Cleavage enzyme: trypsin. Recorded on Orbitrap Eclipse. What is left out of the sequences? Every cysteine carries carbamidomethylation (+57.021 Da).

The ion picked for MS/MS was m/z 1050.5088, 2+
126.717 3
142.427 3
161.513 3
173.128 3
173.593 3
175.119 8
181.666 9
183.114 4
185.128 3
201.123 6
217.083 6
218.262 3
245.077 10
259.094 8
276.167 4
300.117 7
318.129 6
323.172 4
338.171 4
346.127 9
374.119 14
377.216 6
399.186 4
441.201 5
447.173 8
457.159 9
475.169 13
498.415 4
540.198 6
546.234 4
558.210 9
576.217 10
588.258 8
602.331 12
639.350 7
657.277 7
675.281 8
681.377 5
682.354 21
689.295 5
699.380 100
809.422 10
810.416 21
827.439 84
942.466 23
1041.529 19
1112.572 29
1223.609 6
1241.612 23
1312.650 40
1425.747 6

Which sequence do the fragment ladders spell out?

The precursor's neutral mass is 2099.003 Da, given m/z 1050.5088 and charge 2+.

y fragments, read from the C-terminus, starting with one water and one proton (19.018):
y1 175.119: +156.101 = R
y2 276.167: +101.048 = T
y3 377.216: +101.049 = T
y5 602.331: +225.115 = a gap that fits P + Q (order open)
y6 699.380: +97.049 = P
y7 827.439: +128.059 = Q
y8 942.466: +115.027 = D
y9 1041.529: +99.063 = V
y10 1112.572: +71.043 = A
y11 1241.612: +129.040 = E
y12 1312.650: +71.038 = A
y13 1425.747: +113.097 = L/I
Whole peptide (MH+) minus the last y ion: 674.26 = a stretch of undetermined residues

b ions in order from the N-terminus, measured from a proton (1.007):
b2 201.123: +200.116 = a gap that fits L/I + S, or T + V (order open)
b? 546.234: +345.111 = a stretch of undetermined residues
b? 675.281: +129.047 = E

These singly charged ions give only part of the sequence: <200.116><345.111>ELAEAVDQP<225.115>TTR. Any L could be I.

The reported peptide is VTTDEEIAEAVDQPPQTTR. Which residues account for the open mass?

VT weighs 200.116, for the gap of 200.116.
TDE weighs 345.117, for the gap of 345.111.
PQ weighs 225.111, for the gap of 225.115.
Whole peptide: calculated 2099.002 Da, measured 2099.003.

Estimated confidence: very strong, 99%
Identified fragments:
m/z 175.119: y1
m/z 276.167: y2
m/z 377.216: y3
m/z 602.331: y5
m/z 699.380: y6
m/z 827.439: y7
m/z 942.466: y8
m/z 1041.529: y9
m/z 1112.572: y10
m/z 1241.612: y11
m/z 1312.650: y12
m/z 1425.747: y13
m/z 201.123: b2
m/z 546.234: b5
m/z 675.281: b6
m/z 681.377: y6-18
m/z 682.354: y6-17
m/z 809.422: y7-18
m/z 810.416: y7-17
m/z 1223.609: y11-18
m/z 183.114: b2-18
m/z 399.186: b4-18
m/z 657.277: b6-18
m/z 173.128: a2
m/z 185.128: int IA
m/z 217.083: int TD
m/z 245.077: int DE
m/z 259.094: int EE
m/z 300.117: int TTD-18
m/z 318.129: int TTD
m/z 323.172: int QPP
m/z 346.127: int TDE
m/z 374.119: int DEE
m/z 447.173: int TTDE
m/z 475.169: int TDEE